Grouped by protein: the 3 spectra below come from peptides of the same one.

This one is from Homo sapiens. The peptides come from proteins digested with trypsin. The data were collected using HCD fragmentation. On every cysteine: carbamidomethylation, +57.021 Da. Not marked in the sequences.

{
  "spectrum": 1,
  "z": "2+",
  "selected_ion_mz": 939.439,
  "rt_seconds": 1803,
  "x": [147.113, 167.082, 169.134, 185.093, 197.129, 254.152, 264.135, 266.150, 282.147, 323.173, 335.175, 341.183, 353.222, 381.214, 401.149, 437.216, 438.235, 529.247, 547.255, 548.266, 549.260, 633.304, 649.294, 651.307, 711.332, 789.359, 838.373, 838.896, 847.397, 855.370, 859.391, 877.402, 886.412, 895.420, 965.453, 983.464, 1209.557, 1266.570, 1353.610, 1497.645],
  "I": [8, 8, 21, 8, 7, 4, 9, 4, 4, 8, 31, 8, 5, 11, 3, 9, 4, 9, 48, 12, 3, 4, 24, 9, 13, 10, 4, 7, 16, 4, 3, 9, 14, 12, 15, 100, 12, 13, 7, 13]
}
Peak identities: 147.113 y1 | 335.175 y3 | 547.255 y5 | 789.359 y8 | 886.412 y9 | 983.464 y10 | 1209.557 y12 | 1266.570 y13 | 1353.610 y14 | 847.397 y18^2 | 185.093 b2 | 282.147 b3 | 381.214 b4 | 438.235 b5 | 895.420 b10 | 529.247 y5-18 | 965.453 y10-18 | 167.082 b2-18 | 264.135 b3-18 | 651.307 b8-18 | 877.402 b10-18 | 254.152 a3 | 169.134 PV-28 internal | 197.129 PV internal | 341.183 SPVG internal | 401.149 PDGM internal | 437.216 PPGGQ internal
Hits: {"PSPVGSSGPEPPGGQPDGMK": "firm, 99%"}

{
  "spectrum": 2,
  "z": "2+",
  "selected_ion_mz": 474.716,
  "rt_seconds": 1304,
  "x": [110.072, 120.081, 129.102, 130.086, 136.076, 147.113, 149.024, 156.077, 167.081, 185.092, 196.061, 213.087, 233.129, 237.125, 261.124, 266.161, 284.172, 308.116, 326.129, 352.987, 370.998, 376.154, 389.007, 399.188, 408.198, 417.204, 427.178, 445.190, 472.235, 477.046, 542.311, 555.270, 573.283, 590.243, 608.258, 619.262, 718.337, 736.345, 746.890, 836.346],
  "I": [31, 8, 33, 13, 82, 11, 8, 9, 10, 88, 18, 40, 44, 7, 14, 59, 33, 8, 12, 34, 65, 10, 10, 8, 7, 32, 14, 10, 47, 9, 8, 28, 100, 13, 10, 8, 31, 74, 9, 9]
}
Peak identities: 147.113 y1 | 284.172 y2 | 472.235 y4 | 573.283 y5 | 736.345 y6 | 417.204 y7^2 | 213.087 b2 | 376.154 b3 | 129.102 y1-18 | 130.086 y1-17 | 266.161 y2-18 | 555.270 y5-18 | 718.337 y6-18 | 408.198 y7-18^2 | 185.092 a2 | 233.129 PY-28 internal | 261.124 PY internal | 326.129 GMH internal | 427.178 TGMH internal | 110.072 H immonium | 136.076 Y immonium
Hits: {"DPYTGMHK": "firm, 99%"}

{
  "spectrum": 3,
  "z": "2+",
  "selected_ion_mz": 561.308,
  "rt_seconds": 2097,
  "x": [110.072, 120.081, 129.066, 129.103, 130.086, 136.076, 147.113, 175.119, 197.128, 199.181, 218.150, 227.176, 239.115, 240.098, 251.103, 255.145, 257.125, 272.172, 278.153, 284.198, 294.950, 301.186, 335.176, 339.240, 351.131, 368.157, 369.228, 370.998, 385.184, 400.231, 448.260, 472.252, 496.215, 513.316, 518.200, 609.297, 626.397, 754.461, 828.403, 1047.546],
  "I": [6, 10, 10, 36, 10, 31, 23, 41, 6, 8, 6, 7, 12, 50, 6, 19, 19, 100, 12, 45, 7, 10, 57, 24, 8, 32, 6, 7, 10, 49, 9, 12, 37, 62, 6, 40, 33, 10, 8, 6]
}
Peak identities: 175.119 y1 | 272.172 y2 | 400.231 y3 | 513.316 y4 | 626.397 y5 | 754.461 y6 | 240.098 b2 | 368.157 b3 | 496.215 b4 | 609.297 b5 | 255.145 y2-17 | 351.131 b3-17 | 199.181 LL-28 internal | 227.176 LL internal | 257.125 QQ internal | 385.184 QQQ internal
Hits: {"(-17.03)-QQQQLLQPR": "firm, 99%"}

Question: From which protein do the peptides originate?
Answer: CUGBP Elav-like family member 5 (CELF5, Q8N6W0).

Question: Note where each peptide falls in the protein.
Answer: QQQQLLQPR (12-20), PSPVGSSGPEPPGGQPDGMK (21-40), DPYTGMHK (79-86).

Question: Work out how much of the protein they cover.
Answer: The peptides include 37 of the 485 residues of the protein (8%).